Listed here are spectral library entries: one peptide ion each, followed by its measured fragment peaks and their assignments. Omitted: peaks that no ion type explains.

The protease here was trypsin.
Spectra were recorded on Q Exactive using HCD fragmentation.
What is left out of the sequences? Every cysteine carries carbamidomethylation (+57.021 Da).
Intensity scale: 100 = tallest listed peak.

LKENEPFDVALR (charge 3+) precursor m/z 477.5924
573.333 <100> y5,
120.080 <78> imm F,
359.239 <57> y3,
458.307 <52> y4,
175.118 <42> y1,
720.401 <31> y6,
614.308 <17> b5,
817.452 <16> y7,
360.155 <14> PFD internal,
356.187 <14> b6 2+,
187.107 <11> DV-CO internal,
288.201 <11> y2,
157.133 <11> AL-CO internal,
286.138 <10> DVA internal,
102.055 <9> imm E,
597.285 <8> b5-NH3,
158.092 <8> y1-NH3,
342.212 <8> y3-NH3,
711.362 <7> b6,
501.226 <7> KENE internal,
973.454 <7> b8,
409.231 <6> y7 2+,
271.176 <6> y2-NH3,
185.128 <6> AL internal,
242.186 <5> b2,
215.102 <5> DV internal,
227.102 <4> EP internal,
353.217 <4> b3-H2O,
485.268 <4> b4,
347.675 <4> b6-NH3 2+,
596.297 <4> b5-H2O
ID confidence: firm, 98%

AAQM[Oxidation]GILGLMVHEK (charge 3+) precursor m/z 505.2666
129.102 <100> y1-H2O,
813.427 <76> y7,
643.321 <55> y5,
147.112 <49> y1,
413.212 <44> y3,
110.071 <42> imm H,
512.276 <36> y4,
926.510 <36> y8,
115.086 <35> a2,
130.086 <34> y1-NH3,
271.139 <20> b3,
143.081 <18> b2,
258.146 <18> y2-H2O
ID confidence: firm, 99%